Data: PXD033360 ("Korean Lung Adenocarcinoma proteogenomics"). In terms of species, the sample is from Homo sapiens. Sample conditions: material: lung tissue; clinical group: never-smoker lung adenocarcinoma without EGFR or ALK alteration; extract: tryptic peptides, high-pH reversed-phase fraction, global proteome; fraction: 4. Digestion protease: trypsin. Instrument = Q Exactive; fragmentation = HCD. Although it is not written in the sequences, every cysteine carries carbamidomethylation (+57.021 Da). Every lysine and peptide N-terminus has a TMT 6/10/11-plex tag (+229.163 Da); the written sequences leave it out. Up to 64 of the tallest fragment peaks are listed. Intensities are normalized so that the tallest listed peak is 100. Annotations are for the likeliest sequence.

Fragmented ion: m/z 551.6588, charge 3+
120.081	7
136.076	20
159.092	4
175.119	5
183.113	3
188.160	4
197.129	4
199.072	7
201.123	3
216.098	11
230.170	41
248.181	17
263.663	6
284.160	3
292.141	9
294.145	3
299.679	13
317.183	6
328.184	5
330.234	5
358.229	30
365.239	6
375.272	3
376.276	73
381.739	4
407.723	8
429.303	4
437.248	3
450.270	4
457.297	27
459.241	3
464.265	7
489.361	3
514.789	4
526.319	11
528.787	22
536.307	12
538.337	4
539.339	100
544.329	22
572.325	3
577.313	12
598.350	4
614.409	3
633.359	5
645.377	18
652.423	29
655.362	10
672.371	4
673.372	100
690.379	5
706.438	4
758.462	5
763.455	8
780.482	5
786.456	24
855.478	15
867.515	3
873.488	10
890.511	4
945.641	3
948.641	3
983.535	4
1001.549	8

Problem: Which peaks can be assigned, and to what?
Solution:
* 136.076 = imm. Y
* 183.113 = int. LS-H2O
* 201.123 = int. LS
* 216.098 = int. SQ
* 230.170 = intact tag
* 330.234 = a1
* 358.229 = b1
* 376.276 = y1
* 429.303 = a2
* 457.297 = b2
* 526.319 = b3-H2O
* 539.339 = y2
* 544.329 = b3
* 645.377 = a4
* 652.423 = y3
* 655.362 = b4-H2O
* 673.372 = b4
* 758.462 = a5
* 763.455 = y4-NH3
* 780.482 = y4
* 786.456 = b5
* 855.478 = b6-H2O
* 867.515 = y5
* 873.488 = b6
* 983.535 = b7-H2O
* 1001.549 = b7

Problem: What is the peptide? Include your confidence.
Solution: QVSELSQLYK
Estimated confidence: very strong, 99%

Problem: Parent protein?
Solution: Ankycorbin (RAI14, Q9P0K7), residues 644 to 653.

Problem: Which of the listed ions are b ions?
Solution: b1, b2, b3, b4, b5, b6 and b7.

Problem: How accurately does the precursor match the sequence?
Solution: Taking 551.6590 as the calculated m/z, the error equals -0.3 ppm.